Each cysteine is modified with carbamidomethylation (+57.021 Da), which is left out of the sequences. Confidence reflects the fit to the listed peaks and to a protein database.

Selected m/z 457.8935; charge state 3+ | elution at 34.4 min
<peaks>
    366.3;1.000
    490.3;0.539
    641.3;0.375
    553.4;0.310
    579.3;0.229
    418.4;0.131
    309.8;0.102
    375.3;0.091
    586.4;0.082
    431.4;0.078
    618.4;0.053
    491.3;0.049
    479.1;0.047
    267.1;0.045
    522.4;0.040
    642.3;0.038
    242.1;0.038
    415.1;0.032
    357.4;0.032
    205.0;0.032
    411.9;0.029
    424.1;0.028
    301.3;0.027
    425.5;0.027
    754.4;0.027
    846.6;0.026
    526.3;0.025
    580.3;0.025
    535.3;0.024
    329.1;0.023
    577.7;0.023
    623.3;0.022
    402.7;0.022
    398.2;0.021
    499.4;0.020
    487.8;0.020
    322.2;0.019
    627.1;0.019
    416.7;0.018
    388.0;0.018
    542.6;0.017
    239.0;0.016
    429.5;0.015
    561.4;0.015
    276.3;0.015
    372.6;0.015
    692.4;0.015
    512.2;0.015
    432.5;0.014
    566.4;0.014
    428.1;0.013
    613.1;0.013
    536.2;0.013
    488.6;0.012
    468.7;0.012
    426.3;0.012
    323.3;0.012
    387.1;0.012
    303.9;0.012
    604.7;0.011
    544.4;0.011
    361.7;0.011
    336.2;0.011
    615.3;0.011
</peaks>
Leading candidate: (fo)-THMQDLKDVTR (0.80); or T(fo)HMQDLKDVTR (0.05)
Annotated peaks, assuming the first:
  366.3 y6++
  490.3 y4
  641.3 b5
  553.4 y9++
  309.8 y5++
  375.3 y3
  618.4 y5
  491.3 y4 13C
  267.1 b2
  642.3 b5 13C
  754.4 b6
  846.6 y7
  526.3 b4
  623.3 b5-H2O
  398.2 b3
  499.4 b8++

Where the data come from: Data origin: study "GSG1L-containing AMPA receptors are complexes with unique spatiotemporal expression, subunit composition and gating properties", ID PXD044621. Sample species: Rattus norvegicus. Sample details: material: brain membranes; extract: affinity purified protein complexes, in-gel tryptic digest. Protein digestion was performed with trypsin. What were the spectra measured on? LTQ Orbitrap Elite. MS2 resolution: low (0.5 m/z tolerance).